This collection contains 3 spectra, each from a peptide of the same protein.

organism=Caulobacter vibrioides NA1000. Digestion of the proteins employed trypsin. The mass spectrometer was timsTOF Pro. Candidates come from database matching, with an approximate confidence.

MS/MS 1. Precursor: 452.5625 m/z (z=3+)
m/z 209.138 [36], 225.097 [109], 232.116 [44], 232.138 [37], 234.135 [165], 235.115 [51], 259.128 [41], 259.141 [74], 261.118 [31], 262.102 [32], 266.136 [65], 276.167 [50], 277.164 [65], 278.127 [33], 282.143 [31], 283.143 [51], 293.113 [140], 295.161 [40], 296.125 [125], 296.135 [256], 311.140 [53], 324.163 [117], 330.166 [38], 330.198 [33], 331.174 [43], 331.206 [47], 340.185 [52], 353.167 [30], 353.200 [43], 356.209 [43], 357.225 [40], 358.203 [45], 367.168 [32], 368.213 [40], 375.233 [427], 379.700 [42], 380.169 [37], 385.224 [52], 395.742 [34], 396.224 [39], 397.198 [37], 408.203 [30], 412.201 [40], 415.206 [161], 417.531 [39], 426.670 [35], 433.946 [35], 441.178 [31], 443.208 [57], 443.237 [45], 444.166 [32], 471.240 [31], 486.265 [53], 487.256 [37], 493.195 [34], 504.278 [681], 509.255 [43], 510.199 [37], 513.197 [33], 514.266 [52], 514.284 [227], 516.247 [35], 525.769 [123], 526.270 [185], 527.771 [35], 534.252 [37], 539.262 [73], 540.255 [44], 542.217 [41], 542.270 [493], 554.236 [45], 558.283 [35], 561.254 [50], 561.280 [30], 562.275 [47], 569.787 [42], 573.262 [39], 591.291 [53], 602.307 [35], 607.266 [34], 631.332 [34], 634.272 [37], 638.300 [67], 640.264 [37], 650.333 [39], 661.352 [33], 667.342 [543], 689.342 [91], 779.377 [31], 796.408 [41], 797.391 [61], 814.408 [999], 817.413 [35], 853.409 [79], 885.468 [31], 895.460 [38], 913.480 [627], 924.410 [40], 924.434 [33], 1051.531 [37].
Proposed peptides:
- FASHVFYEVTR (prob. 99%)
Assigned peaks: int SH = 225.10; y2-NH3 = 259.14; y2 = 276.17; int ASH-H2O = 278.13; int FY-CO = 283.14; int YE = 293.11; int ASH = 296.14; int FY = 311.14; int EVT = 330.17; y3-H2O = 357.23; y3-NH3 = 358.20; y3 = 375.23; a4 = 415.21; b4 = 443.21; y4-H2O = 486.27; y4-NH3 = 487.26; y4 = 504.28; y8++ = 525.77; b5 = 542.27; b10++ = 591.29; y5 = 667.34; b6 = 689.34; y6-H2O = 796.41; y6-NH3 = 797.39; y6 = 814.41; y7-H2O = 895.46; y7 = 913.48

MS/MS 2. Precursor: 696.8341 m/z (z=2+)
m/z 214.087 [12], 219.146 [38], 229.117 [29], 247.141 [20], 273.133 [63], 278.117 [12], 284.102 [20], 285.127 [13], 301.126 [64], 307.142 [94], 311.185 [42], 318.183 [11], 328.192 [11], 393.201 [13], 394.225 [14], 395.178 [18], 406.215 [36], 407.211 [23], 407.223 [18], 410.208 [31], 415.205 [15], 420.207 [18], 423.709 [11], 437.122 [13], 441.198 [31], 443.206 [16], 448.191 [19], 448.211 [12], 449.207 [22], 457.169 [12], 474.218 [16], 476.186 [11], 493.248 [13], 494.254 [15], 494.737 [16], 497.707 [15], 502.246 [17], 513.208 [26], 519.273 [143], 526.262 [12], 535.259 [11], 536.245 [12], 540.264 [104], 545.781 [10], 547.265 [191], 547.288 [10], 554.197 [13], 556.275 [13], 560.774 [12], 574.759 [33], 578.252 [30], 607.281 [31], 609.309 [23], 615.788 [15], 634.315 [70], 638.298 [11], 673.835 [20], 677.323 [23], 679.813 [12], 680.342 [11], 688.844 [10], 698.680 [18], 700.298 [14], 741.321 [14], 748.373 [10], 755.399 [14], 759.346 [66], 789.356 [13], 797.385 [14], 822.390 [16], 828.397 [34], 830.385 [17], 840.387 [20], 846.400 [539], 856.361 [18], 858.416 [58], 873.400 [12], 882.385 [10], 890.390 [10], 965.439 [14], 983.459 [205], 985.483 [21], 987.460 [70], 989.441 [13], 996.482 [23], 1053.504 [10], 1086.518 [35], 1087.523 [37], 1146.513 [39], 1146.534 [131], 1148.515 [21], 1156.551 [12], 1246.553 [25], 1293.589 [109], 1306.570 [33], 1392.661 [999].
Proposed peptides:
- VFYHPDVEVC[Carbamidomethyl]K (prob. 99%)
Assigned peaks: a2 = 219.15; int VE = 229.12; b2 = 247.14; int YH-CO = 273.13; int YH = 301.13; y2 = 307.14; y3 = 406.22; b3 = 410.21; y7++ = 423.71; int PDVE = 441.20; int YHPD = 513.21; a4 = 519.27; y4 = 535.26; int PDVEV = 540.26; b4 = 547.27; y5 = 634.32; y10-H2O++ = 638.30; int PDVEVC[Carbamidomethyl] = 700.30; b6-H2O = 741.32; b6 = 759.35; y7-H2O = 828.40; y7 = 846.40; b7 = 858.42; y8-H2O = 965.44; y8 = 983.46; b8 = 987.46; b9 = 1086.52; b9 13C = 1087.52; y9 = 1146.53; b10 = 1246.55; y10 = 1293.59; parent = 1392.66

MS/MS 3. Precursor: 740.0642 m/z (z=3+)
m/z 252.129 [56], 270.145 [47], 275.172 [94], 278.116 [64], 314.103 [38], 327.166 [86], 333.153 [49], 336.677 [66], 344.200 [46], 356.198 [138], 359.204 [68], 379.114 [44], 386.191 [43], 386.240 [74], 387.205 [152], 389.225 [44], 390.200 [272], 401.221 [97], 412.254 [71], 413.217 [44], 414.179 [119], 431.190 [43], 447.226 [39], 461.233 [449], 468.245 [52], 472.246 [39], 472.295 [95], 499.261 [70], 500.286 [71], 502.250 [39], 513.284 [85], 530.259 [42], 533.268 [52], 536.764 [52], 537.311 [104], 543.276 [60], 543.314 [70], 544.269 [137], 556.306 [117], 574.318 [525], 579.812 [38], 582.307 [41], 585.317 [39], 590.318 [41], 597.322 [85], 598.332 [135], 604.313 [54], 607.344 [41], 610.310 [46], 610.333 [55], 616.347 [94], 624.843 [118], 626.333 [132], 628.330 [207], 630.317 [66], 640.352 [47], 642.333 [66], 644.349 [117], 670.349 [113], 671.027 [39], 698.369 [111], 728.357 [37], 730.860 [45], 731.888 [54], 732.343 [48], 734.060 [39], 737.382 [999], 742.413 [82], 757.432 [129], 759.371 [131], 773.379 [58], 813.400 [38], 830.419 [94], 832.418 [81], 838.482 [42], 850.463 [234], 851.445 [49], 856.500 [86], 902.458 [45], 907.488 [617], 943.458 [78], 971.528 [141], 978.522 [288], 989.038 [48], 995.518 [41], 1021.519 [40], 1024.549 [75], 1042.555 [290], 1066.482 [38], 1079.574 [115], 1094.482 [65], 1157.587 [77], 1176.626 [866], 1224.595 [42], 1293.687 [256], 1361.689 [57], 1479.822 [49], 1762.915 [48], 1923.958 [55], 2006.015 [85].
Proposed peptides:
- VIMGVGSIVDAPTAGIYIAN[Deamidated]GAK (prob. 99%)
Assigned peaks: int APT = 270.15; y3 = 275.17; int PTAG = 327.17; b3 = 344.20; y4 = 390.20; b4 = 401.22; y5 = 461.23; a5 = 472.30; b5 = 500.29; y6 = 574.32; y12-H2O++ = 579.81; a7 = 616.35; b7-H2O = 626.33; b7 = 644.35; parent-H2O+++ = 734.06; y7 = 737.38; b8 = 757.43; b9-H2O = 838.48; y8 = 850.46; y18-NH3++ = 851.45; b9 = 856.50; y9 = 907.49; b10 = 971.53; y10 = 978.52; b11-H2O = 1024.55; b11 = 1042.56; y11 = 1079.57; y12 = 1176.63; b14-H2O = 1293.69; y21 = 2006.02

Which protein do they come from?
4-hydroxy-2-oxoglutarate aldolase/2-dehydro-3-deoxyphosphogluconate aldolase (CCNA_01562, A0A0H3C6Y5).

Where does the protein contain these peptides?
VFYHPDVEVCK (20-30), FASHVFYEVTR (52-62), VIMGVGSIVDAPTAGIYIANGAK (71-93).

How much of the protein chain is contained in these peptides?
covered=45; length=224 residues; coverage=20%